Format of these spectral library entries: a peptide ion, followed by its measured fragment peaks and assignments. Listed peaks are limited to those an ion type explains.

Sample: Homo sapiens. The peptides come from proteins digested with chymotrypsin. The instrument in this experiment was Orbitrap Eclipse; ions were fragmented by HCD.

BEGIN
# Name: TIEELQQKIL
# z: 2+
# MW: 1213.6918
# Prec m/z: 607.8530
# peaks
187.144;100[a2] 215.139;22[b2] 245.187;5[y2] 344.182;7[b3] 354.165;4[IEE-H2O internal] 370.208;3[LQQ internal] 372.178;4[IEE internal] 373.281;6[y3]
385.220;5[QQK internal] 455.215;5[b4-H2O] 473.226;11[b4] 498.304;3[LQQK internal] 501.340;4[y4] 568.297;3[b5-H2O] 586.310;6[b5] 612.378;5[y5-NH3]
629.401;5[y5] 714.372;5[b6] 742.479;5[y6] 824.418;4[b7-H2O] 842.431;9[b7] 871.523;6[y7] 970.509;4[b8] 982.558;4[y8-H2O]
983.549;5[y8-NH3] 1000.565;24[y8] 1083.598;4[b9]
END
P(correct): 99%

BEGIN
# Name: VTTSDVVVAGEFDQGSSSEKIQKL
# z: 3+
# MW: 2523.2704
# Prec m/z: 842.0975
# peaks
173.128;62[a2] 183.113;31[b2-H2O] 199.144;20[VV internal] 201.123;52[b2] 260.197;58[y2] 284.159;40[b3-H2O] 304.114;41[TSD internal] 371.232;21[y3-NH3]
388.255;22[y3] 401.201;20[SDVV internal] 403.181;51[TSDV internal] 486.219;31[b5-H2O] 501.344;21[y4] 504.229;48[b5] 585.290;26[b6-H2O] 603.304;25[b6]
629.440;27[y5] 826.909;87[y15(2+)] 862.428;95[y16(2+)] 911.960;89[y17(2+)] 961.495;65[y18(2+)] 961.996;100[y18(2+) M+1] 1011.019;25[y19(2+)] 1011.529;36[y19(2+) M+1]
1076.598;55[y10] 1112.062;30[y21(2+)] 1162.582;36[y22(2+)] 1163.085;73[y22(2+) M+1] 1319.675;45[y12] 1466.743;29[y13] 1652.799;53[y15] 1723.839;31[y16]
1724.840;52[y16 M+1]
END
P(correct): 99%

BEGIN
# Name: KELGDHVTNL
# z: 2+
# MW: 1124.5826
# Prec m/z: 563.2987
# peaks
201.124;15[VT internal] 216.098;40[TN internal] 229.118;25[y2-NH3] 240.135;36[b2-H2O] 241.119;13[b2-NH3] 246.145;46[y2] 258.145;13[b2] 330.166;18[y3-NH3]
332.160;11[b6-NH3(2+)] 340.672;34[b6(2+)] 347.193;30[y3] 371.230;12[b3] 390.207;31[b7(2+)] 409.184;13[GDHV internal] 431.726;37[b8-H2O(2+)] 440.731;41[b8(2+)]
488.747;24[b9-H2O(2+)] 489.241;60[b9-NH3(2+)] 497.751;49[b9(2+)] 543.278;19[b5] 554.293;17[prec-H2O(2+)] 554.787;47[prec-NH3(2+)] 583.322;12[y5] 663.315;16[b6-NH3]
680.336;81[b6] 737.357;16[y7-H2O] 738.344;23[y7-NH3] 751.407;22[a7] 755.369;22[y7] 761.392;11[b7-H2O] 779.405;100[b7] 851.430;17[y8-NH3]
862.440;15[b8-H2O] 868.449;41[y8] 880.451;47[b8] 979.479;20[y9-H2O] 980.476;21[y9-NH3] 994.494;16[b9] 997.492;33[y9]
END
P(correct): 99%

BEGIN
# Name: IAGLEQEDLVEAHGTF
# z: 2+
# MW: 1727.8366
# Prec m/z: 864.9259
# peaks
120.080;38[F immonium] 143.117;24[GL-CO internal] 157.133;22[a2] 166.085;14[y1] 171.112;10[GL internal] 185.128;33[b2] 195.087;13[HG internal] 209.103;14[AH internal]
240.098;18[EQ-H2O internal] 242.149;100[b3] 258.110;12[EQ internal] 327.239;31[a4] 353.183;15[LEQ-H2O internal] 355.234;19[b4] 371.192;30[LEQ internal] 461.215;58[y4]
484.268;14[b5] 532.250;26[y5] 643.278;19[y6-H2O] 661.287;41[y6] 760.357;30[y7] 873.446;16[y8] 988.481;24[y9] 1117.508;37[y10]
1228.543;23[y11-NH3] 1229.545;23[y11-NH3 M+1] 1245.574;31[y11] 1356.596;18[y12-H2O] 1374.596;31[y12] 1544.703;16[y14]
END
P(correct): 99%

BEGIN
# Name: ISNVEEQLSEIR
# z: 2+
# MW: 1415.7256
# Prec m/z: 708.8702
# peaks
173.128;6[a2] 175.119;7[y1] 186.124;13[NV-CO internal] 201.123;7[b2] 202.082;9[SN internal] 214.119;4[NV internal] 229.119;2[VE internal] 288.203;11[y2]
297.156;9[b3-H2O] 301.151;5[SNV internal] 315.167;16[b3] 343.162;2[NVE internal] 386.240;11[a4] 414.236;7[b4] 417.246;6[y3] 430.194;4[SNVE internal]
504.278;21[y4] 525.268;2[b5-H2O] 543.279;2[b5] 617.362;18[y5] 700.354;2[prec-NH3(2+)] 727.413;2[y6-H2O] 728.396;3[y6-NH3] 745.421;23[y6]
800.379;3[b7] 856.451;4[y7-H2O] 874.463;47[y7] 985.495;9[y8-H2O] 1003.505;100[y8] 1102.573;24[y9] 1199.591;4[y10-NH3] 1216.615;19[y10]
1285.635;3[y11-H2O] 1286.626;5[y11-NH3] 1303.646;24[y11]
END
P(correct): 99%

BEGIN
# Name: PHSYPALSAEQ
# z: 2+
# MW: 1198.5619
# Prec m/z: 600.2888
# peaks
130.050;64[y1-NH3] 136.076;19[Y immonium] 147.076;100[y1] 235.118;27[b2] 258.108;66[y2-H2O] 276.119;12[y2] 288.119;9[SAE internal] 304.139;10[b3-H2O]
322.149;9[b3] 418.208;31[b8-H2O(2+)] 427.216;18[b8(2+)] 467.203;13[b4-H2O] 485.214;26[b4] 569.289;10[PALSAE internal] 635.294;12[b6-H2O] 653.300;26[b6]
766.383;23[b7] 835.406;31[b8-H2O] 853.414;16[b8] 906.431;21[b9-H2O] 924.448;16[b9] 925.457;17[b9 M+1] 1053.495;22[b10]
END
P(correct): 99%